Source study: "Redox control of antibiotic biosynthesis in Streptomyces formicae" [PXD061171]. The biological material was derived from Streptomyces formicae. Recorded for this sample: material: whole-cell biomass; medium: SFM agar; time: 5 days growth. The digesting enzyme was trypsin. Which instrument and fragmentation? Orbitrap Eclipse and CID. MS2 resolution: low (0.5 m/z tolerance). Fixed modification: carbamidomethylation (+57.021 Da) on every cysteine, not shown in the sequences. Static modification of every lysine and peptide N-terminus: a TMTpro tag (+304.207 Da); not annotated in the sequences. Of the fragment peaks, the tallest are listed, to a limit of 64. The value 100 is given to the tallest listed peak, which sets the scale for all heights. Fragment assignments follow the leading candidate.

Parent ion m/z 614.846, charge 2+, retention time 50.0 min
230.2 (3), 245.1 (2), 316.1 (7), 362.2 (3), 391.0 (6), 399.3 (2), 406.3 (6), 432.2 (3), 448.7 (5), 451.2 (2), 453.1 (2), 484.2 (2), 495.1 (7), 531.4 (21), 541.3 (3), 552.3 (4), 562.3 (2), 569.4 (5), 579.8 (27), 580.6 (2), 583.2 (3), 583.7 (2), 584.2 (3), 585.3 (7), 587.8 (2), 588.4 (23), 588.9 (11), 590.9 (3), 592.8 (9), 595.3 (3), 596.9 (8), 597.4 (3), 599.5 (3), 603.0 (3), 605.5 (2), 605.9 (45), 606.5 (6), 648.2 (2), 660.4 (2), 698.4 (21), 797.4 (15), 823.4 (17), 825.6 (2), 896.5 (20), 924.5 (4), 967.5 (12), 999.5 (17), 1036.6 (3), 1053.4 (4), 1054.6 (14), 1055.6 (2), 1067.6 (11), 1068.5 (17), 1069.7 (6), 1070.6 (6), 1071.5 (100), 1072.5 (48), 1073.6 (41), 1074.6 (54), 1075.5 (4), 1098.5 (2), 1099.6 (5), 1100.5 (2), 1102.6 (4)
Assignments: 605.9 parent-H2O²⁺; 531.4 y5; 698.4 b3; 896.5 b5; 823.4 y7; 797.4 b4; 1054.6 b7; 967.5 b6; 316.1 y3-NH3; 406.3 b1; 569.4 b2; 1036.6 b7-H2O; 432.2 y4; 541.3 a2; 245.1 y2-NH3; 660.4 y6; 1055.6 b7+i
Possible sequences:
- TYEVVASR, probability 99%
Backbone bonds with an ion: 7 of 7
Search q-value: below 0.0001
Neutral mass: 1227.677 Da
Residues the ladder does not order: none